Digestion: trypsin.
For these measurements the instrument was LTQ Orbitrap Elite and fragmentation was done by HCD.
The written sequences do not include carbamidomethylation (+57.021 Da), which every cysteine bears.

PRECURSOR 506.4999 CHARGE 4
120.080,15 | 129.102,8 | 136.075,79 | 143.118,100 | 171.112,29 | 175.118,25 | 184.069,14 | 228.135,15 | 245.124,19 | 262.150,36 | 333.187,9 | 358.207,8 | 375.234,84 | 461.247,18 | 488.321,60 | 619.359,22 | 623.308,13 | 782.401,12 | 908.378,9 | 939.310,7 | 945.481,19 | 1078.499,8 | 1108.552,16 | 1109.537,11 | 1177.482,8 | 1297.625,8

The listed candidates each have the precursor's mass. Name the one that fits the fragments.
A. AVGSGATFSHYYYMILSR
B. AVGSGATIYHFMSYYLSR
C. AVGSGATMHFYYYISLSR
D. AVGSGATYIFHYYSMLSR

A
How many b and y ions does each candidate match? 11 for A, 5 for B, 5 for C and 5 for D.

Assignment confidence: 0.99
Fragment annotation:
ion	m/z
a2	143.118
y3	375.234
imm(Y)	136.075
y4	488.321
y2	262.150
b2	171.112
y1	175.118
y5	619.359
y2-NH3	245.124
y7	945.481
y8	1108.552
b3	228.135
imm(F)	120.080
y9++	623.308
b11	1078.499
y3-NH3	358.207